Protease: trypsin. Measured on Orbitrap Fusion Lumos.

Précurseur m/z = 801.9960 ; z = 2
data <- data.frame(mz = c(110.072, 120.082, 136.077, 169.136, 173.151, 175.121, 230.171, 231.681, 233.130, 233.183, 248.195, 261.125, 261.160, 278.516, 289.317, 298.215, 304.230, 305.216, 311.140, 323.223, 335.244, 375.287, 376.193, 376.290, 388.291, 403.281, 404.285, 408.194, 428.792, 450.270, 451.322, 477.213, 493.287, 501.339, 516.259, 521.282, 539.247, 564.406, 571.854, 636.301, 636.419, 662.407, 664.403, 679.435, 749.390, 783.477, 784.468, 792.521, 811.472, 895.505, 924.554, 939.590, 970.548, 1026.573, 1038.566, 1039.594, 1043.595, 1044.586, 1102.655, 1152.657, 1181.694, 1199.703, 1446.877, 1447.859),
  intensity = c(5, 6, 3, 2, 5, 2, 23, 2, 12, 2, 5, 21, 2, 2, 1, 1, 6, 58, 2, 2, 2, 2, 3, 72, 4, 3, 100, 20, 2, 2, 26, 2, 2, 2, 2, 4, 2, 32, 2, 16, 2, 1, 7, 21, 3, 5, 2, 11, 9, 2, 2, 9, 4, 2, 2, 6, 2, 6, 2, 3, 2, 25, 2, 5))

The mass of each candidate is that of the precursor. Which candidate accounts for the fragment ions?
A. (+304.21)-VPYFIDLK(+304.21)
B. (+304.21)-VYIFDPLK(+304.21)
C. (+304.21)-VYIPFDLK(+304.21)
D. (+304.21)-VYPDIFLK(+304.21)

A

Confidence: 99%
Fragment matches:
  451.322 y(1) +K(+304.21)
  564.406 y(2) +L
  679.435 y(3) +D
  792.521 y(4) +I
  939.590 y(5) +F
  1102.655 y(6) +Y
  1199.703 y(7) +P
  404.285 b(1) +(+304.21)-V
  501.339 b(2) +P
  664.403 b(3) +Y
  811.472 b(4) +F
  924.554 b(5) +I
  1039.594 b(6) +D
  1152.657 b(7) +L
  662.407 y(3)-17
  1181.694 y(7)-18
  376.290 a(1)
  783.477 a(4)
  233.130 int PY-28
  261.125 int PY
  261.160 int FI
  311.140 int YF
  408.194 int PYF
  521.282 int PYFI
  749.390 int PYFIDL
  120.082 imm. F
  136.077 imm. Y
  305.216 tag ion